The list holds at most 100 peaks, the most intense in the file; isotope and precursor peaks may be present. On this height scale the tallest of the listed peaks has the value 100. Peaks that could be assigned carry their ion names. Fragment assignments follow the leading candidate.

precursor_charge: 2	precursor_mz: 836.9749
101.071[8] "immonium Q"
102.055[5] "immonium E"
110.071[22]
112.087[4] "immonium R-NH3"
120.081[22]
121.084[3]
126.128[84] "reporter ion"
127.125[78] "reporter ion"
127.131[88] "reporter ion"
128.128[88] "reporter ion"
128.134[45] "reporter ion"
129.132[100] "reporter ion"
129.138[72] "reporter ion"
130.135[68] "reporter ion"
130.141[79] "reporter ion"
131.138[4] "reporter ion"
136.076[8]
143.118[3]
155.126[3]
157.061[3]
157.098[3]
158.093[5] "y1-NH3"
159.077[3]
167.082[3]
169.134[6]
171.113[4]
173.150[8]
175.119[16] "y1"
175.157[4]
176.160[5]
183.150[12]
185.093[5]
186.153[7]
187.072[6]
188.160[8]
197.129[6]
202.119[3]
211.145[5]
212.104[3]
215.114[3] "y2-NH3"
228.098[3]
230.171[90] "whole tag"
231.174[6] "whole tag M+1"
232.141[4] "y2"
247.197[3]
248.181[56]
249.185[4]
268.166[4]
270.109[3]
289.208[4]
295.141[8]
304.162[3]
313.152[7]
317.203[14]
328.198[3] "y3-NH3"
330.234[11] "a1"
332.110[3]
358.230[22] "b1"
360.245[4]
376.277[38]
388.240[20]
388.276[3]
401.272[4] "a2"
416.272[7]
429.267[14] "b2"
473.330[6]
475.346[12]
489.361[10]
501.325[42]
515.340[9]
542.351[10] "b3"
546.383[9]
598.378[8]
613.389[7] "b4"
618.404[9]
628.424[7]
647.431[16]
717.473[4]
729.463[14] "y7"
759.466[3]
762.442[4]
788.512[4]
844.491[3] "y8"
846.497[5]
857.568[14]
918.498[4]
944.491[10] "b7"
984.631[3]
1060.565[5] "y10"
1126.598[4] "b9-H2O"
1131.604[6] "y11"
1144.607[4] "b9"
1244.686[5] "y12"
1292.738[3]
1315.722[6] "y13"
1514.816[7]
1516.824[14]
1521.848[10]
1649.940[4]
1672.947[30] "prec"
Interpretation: [TMT6plex]-QALASEDVTALLGR
ID confidence: firm, 99%
Molecular formula: C69[13C]4H126N19[15N]O24
Intensity explained: 65%
Cleavages seen: 9 of 13
Source protein: Lysine-specific demethylase 5C (KDM5C, P41229)
Taxon: Homo sapiens
Residues the ladder does not order: S5-E6, V8-T9, A10-L12

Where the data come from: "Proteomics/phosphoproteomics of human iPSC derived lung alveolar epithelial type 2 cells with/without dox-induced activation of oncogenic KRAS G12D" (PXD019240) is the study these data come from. Species sampled: Homo sapiens. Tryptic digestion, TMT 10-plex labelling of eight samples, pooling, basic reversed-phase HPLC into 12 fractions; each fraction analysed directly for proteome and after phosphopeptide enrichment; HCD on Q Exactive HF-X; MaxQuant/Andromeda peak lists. Sample conditions: strain: iPSC line with NKX2-1 GFP and SFTPC tdTomato reporters; material: iPSC-derived alveolar epithelial type 2 cells; genotype: doxycycline-inducible KRAS G12D in AAVS1; extract: whole proteome; tmt mix: doxycycline vs vehicle. The proteins underwent trypsin digestion. Instrument = Q Exactive HF-X. Processing: isotope clusters collapsed and converted to charge 1; other peaks left as measured.